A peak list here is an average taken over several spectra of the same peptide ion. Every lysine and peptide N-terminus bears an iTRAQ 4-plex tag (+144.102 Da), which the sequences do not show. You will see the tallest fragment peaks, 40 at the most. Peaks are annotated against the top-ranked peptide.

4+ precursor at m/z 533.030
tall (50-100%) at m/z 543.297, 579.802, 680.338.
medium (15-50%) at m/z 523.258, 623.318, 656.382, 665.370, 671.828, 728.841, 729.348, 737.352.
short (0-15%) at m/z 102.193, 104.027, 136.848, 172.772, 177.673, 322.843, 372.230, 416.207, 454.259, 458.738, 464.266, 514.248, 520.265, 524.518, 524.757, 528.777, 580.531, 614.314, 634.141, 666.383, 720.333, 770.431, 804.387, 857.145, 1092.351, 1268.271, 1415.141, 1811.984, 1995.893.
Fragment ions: 543.30 = b4; 579.80 = y8++; 680.34 = y10++; 623.32 = y9++; 665.37 = y4; 671.83 = y10-NH3++; 656.38 = b5; 523.26 = y7++; 737.35 = y11++; 729.35 = y11-NH3++ isotope; 728.84 = y11-NH3++; 614.31 = y9-H2O++; 458.74 = y6++; 666.38 = y4 isotope; 528.78 = prec-NH3++++; 514.25 = y7-H2O++; 770.43 = b6; 372.23 = b2
Call: NIGNINNSLENHPYNK 99%
Molecular formula: C86[13C]6H145N27[15N]2O29
Calculated mass: 2128.0905 Da
Order not fixed by the main ion series: N1-I2, G3-N4, N11-H12, P13-K16

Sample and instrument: Source species: Plasmodium falciparum. MS2 fragmentation method: HCD.